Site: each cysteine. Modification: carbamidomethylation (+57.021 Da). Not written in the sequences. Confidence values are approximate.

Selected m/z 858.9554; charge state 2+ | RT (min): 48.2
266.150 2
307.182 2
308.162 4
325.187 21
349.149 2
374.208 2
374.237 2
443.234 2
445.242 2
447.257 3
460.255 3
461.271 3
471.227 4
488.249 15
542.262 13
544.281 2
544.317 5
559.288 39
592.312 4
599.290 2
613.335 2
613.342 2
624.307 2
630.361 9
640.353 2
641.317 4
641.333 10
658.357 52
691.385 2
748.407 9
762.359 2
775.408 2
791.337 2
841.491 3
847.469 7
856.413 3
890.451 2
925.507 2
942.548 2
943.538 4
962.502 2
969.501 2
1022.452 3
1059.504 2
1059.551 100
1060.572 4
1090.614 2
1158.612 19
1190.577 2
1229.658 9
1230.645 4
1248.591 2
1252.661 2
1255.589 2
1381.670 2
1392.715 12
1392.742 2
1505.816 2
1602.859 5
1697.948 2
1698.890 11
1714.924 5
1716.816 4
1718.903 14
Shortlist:
- NPIYAVPN[Deamidated]VGVMSGIGK | 0.99
PTMs: deamidation on N8; Bond coverage: 13 of 16; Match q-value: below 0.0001; Protein: Type IX secretion system protein PorV domain-containing protein (D1631_08170, A0A3M7LDE2)
Assignments: 374.237 y_4, 461.271 y_5 +S, 592.312 y_6 +M, 691.385 y_7 +V, 748.407 y_8 +G, 847.469 y_9 +V, 962.502 y_10 +N[Deamidated], 1059.551 y_11 +P, 1158.612 y_12 +V, 1229.658 y_13 +A, 1392.715 y_14 +Y, 1505.816 y_15 +I, 1602.859 y_16 +P, 325.187 b_3 +NPI, 488.249 b_4 +Y, 559.288 b_5 +A, 658.357 b_6 +V, 969.501 b_9 +PN[Deamidated]V, 307.182 b_3-H2O, 308.162 b_3-NH3, 471.227 b_4-NH3, 542.262 b_5-NH3, 640.353 b_6-H2O, 641.333 b_6-NH3, 460.255 a_4, 630.361 a_6, 374.208 int(PIY), 445.242 int(PIYA), 447.257 int(IYAV), 544.317 int(PIYAV), 599.290 int(PN[Deamidated]VGVM)

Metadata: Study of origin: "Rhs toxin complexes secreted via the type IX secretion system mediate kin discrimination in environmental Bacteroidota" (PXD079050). organism=Chryseobacterium nematophagum. Experimental condition: material: culture supernatant (secreted proteins); genotype: wild type; time: overnight culture; extract: TCA precipitation. Digestion enzyme: trypsin. Instrument | timsTOF HT.